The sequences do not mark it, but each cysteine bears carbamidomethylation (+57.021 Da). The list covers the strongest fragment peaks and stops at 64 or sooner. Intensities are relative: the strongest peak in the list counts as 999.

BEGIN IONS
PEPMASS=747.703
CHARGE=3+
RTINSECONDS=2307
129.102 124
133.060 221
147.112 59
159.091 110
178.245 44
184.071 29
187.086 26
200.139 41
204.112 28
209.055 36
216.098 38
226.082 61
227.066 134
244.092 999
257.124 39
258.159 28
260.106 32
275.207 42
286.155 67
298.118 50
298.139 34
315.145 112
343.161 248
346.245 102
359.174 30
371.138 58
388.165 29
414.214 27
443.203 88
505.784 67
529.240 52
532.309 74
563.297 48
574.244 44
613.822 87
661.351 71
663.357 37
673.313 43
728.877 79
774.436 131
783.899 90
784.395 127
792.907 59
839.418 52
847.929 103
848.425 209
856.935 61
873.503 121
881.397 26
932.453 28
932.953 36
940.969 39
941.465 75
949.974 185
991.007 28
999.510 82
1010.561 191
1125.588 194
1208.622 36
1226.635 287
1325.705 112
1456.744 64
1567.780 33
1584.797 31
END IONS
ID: DQVWQQMVTN(+0.98)HVLEADAKK (firm)
Modifications: deamidation on N10
Calculated mass: 2240.0896 Da
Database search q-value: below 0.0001
Fragment assignments: b2 at 244.092; y11 at 1226.635; b3 at 343.161; y15-NH3^2+ at 848.425; y10 at 1125.588; y9 at 1010.561; y16^2+ at 949.974; b2-NH3 at 227.066; y7 at 774.436; y14-NH3^2+ at 784.395; y1-H2O at 129.102; y8 at 873.503; y12 at 1325.705; internal WQ at 315.145; imm(W) at 159.091; y15-H2O^2+ at 847.929; y3 at 346.245; y14-H2O^2+ at 783.899; internal WQQ at 443.203; y11^2+ at 613.822; y17^2+ at 999.510; y13^2+ at 728.877; y16-NH3^2+ at 941.465; y5 at 532.309; y6 at 661.351; y9^2+ at 505.784; internal VW at 286.155; y13 at 1456.744; b2-H2O at 226.082; y15^2+ at 856.935; y1 at 147.112; y14^2+ at 792.907; b4 at 529.240; y10^2+ at 563.297; internal WQQM at 574.244; y2 at 275.207; internal AK at 200.139; y16-H2O^2+ at 940.969; internal QQ at 257.124; a2 at 216.098; y12^2+ at 663.357; y11-H2O at 1208.622; y14-NH3 at 1567.780; internal QM at 260.106; y14 at 1584.797; internal QMV at 359.174; internal QQM at 388.165; internal VW-CO at 258.159; internal QVW at 414.214

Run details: This one is from Prevotella intermedia ATCC 25611 = DSM 20706. Conditions of this sample: strain: ATCC 25611. The peptides come from proteins digested with trypsin. MS instrument: Orbitrap Fusion Lumos.